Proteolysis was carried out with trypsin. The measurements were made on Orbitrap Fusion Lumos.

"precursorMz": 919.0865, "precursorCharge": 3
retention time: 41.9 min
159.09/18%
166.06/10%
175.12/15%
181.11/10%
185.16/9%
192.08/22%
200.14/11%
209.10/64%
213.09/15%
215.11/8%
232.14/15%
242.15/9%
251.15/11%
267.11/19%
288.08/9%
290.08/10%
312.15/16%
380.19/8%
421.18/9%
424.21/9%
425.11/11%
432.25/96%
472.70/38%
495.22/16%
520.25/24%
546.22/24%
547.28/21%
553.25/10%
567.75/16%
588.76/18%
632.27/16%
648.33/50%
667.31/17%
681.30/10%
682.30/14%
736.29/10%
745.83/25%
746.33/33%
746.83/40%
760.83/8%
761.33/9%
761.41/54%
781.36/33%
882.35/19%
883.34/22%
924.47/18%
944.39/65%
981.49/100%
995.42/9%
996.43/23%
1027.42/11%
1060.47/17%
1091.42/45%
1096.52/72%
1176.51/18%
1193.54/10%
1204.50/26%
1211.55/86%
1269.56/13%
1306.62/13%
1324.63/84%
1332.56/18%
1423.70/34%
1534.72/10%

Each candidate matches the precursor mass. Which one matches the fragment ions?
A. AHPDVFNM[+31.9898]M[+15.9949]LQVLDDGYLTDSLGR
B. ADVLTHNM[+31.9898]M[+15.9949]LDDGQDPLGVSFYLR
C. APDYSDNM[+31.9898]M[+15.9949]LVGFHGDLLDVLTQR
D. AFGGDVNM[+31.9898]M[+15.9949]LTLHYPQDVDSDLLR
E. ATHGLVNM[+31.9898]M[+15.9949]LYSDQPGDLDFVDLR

Selected: A, AHPDVFNM[+31.9898]M[+15.9949]LQVLDDGYLTDSLGR. The number of matched b and y ions is 23 for A, 1 for B, 2 for C, 1 for D and 2 for E.

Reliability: high
Matched peaks: 981.49 y9, 432.25 y4, 1211.55 y11, 1324.63 y12, 1096.52 y10, 944.39 b8, 209.10 b2, 761.41 y7, 648.33 y6, 1091.42 b9, 472.70 b8^2, 1423.70 y13, 781.36 b7, 1204.50 b10, 546.22 b9^2, 520.25 b5, 547.28 y5, 1176.51 a10, 924.47 y8, 1332.56 b11, 667.31 b6, 312.15 int. PDV, 213.09 int. PD, 175.12 y1, 232.14 y2, 1306.62 y12-18, 1027.42 b9-64, 425.11 int. NM[+31.9898]M[+15.9949], 1193.54 y11-18, 181.11 a2, 736.29 int. PDVFNM[+31.9898], 1534.72 y14-17, 421.18 b4, 242.15 int. LQ, 288.08 int. DDG, 215.11 y2-17